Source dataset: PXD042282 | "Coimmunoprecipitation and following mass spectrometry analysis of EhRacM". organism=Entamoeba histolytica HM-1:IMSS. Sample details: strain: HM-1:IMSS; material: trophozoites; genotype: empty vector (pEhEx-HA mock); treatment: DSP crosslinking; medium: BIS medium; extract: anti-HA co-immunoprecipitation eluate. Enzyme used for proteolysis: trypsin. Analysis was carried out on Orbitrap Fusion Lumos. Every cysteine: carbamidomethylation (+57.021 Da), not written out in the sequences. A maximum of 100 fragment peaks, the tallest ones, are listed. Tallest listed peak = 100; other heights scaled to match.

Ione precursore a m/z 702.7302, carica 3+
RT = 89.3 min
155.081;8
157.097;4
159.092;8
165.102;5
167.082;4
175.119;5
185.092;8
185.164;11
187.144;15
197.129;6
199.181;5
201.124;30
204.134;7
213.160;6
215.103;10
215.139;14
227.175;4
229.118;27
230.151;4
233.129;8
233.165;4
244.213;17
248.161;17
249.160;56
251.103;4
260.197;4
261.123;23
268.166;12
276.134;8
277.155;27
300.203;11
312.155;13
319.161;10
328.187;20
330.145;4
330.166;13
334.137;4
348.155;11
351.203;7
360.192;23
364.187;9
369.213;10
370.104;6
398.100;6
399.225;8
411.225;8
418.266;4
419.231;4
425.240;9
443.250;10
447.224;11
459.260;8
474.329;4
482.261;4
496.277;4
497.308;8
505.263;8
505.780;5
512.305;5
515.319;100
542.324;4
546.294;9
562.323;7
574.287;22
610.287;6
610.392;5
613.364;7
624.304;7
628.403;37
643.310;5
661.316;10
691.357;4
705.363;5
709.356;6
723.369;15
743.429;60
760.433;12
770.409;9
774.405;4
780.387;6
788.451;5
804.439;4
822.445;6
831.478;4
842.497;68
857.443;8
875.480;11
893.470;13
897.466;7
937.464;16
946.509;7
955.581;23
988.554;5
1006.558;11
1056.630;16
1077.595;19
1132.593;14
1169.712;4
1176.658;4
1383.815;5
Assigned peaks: [(155.081, "internal PG"), (157.097, "internal SP-CO"), (167.082, "internal SP-H2O"), (185.092, "internal SP"), (185.164, "internal LV-CO"), (187.144, "internal LT-CO"), (197.129, "internal LT-H2O"), (201.124, "y4-NH3^2"), (213.160, "internal LV"), (215.103, "internal VD"), (215.139, "internal LT"), (229.118, "internal DL"), (230.151, "y2-H2O"), (233.129, "internal PY-CO"), (248.161, "y2"), (249.160, "a2"), (251.103, "internal YS"), (261.123, "internal PY"), (268.166, "internal LPG"), (277.155, "b2"), (312.155, "internal DLT-H2O"), (328.187, "internal VDL"), (330.145, "internal YSP-H2O"), (330.166, "internal DLT"), (348.155, "internal YSP"), (360.192, "internal PYV"), (364.187, "b3"), (369.213, "internal PGLT"), (418.266, "y4"), (425.240, "internal VDLP"), (443.250, "internal DLTL"), (447.224, "internal SPYV"), (459.260, "internal PYVV"), (497.308, "y5-H2O"), (515.319, "y5"), (574.287, "internal PYVVD"), (610.392, "y6-H2O"), (624.304, "b5"), (628.403, "y6"), (705.363, "b6-H2O"), (723.369, "b6"), (743.429, "y7"), (822.445, "b7"), (842.497, "y8"), (937.464, "b8"), (955.581, "y9"), (1056.630, "y10"), (1169.712, "y11"), (1383.815, "y13")]
Sequences that fit:
1) IYSPYVVDLTLVDLPGLTK (prob. 99%)
Molecular formula: C100H160N20O29 | Matched intensity: 70% | Bonds covered: 14 of 18 | Residues the ladder does not order: I1-Y2, P4-Y5, G16-L17, T18-K19